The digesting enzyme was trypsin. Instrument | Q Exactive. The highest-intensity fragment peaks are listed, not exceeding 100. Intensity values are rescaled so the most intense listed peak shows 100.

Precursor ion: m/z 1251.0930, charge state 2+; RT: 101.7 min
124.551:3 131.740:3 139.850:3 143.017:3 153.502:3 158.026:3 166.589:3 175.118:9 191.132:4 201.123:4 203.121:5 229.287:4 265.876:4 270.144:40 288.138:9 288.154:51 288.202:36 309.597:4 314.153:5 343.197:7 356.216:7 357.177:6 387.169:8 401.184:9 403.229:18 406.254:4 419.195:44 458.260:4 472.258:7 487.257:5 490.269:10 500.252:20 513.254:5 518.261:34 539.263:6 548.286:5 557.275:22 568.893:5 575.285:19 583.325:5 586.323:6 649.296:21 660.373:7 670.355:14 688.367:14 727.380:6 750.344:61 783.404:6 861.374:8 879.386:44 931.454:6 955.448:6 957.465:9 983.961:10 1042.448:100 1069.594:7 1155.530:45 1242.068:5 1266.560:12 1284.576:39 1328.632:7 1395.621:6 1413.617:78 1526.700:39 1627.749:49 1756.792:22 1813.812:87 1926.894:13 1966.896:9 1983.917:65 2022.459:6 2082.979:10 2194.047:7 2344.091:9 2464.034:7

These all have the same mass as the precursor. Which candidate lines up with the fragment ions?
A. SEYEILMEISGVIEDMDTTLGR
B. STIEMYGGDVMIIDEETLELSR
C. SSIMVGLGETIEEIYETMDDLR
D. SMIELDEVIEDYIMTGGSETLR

It is C, SSIMVGLGETIEEIYETMDDLR.

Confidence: 0.99
Fragment matches: y1 = 175.118 | y2 = 288.202 | y3 = 403.229 | y5 = 649.296 | y6 = 750.344 | y7 = 879.386 | y8 = 1042.448 | y9 = 1155.530 | y10 = 1284.576 | y11 = 1413.617 | y12 = 1526.700 | y13 = 1627.749 | y14 = 1756.792 | y15 = 1813.812 | y16 = 1926.894 | y18 = 2082.979 | b3 = 288.154 | b4 = 419.195 | b5 = 518.261 | b6 = 575.285 | b7 = 688.367 | b18 = 1983.917 | y7-H2O = 861.374 | y10-H2O = 1266.560 | y17-NH3 = 1966.896 | b3-H2O = 270.144 | b4-H2O = 401.184 | b5-H2O = 500.252 | b6-H2O = 557.275 | b7-H2O = 670.355 | b8-H2O = 727.380 | b10-H2O = 957.465 | b13-H2O = 1328.632 | a5 = 490.269 | a7 = 660.373 | int. SI = 201.123 | int. MVG = 288.138 | int. GLGE = 357.177